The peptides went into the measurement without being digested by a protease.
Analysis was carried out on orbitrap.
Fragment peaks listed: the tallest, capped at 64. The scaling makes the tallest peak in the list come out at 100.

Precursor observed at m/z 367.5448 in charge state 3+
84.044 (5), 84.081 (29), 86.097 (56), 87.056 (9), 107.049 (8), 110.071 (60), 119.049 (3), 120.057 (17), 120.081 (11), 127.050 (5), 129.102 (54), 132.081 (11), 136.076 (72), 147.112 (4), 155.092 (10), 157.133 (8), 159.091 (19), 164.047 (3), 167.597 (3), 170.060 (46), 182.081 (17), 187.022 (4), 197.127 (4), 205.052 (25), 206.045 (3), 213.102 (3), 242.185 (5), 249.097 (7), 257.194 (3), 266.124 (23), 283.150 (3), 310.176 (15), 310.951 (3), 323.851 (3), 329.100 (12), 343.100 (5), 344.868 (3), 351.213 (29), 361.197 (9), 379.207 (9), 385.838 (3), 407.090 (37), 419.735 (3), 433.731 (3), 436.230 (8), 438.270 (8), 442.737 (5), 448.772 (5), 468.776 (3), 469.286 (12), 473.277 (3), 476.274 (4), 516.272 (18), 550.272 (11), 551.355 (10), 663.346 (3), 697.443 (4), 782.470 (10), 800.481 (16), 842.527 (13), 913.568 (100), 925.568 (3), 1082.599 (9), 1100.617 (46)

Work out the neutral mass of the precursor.
Mass (neutral) 1099.613 Da, computed as (m/z − 1.00728) × 3.

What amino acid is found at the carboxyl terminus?
Tyrosine, symbol Y.

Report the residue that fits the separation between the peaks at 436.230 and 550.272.
Here the gap is 114.042, a match for asparagine (N) with its residue mass of 114.043.

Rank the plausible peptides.
1. HQIGNLKKY - firm, 99%

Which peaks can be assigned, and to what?
ion	m/z
imm(Y)	136.076
imm(H)	110.071
imm(L/I)	86.097
prec	1100.617
a3	351.213
imm(K-NH3)	84.081
b2	266.124
y1	182.081
y2	310.176
b5	550.272
y4	551.355
imm(N)	87.056
b3-H2O	361.197
b3	379.207
y3	438.270
b4	436.230
b2-NH3	249.097
imm(Q-NH3)	84.044

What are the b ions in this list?
b2, b3, b4 and b5.

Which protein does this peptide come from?
tRNA (cytosine(34)-C(5))-methyltransferase, mitochondrial (NSUN3, Q9H649), residues 105 to 113.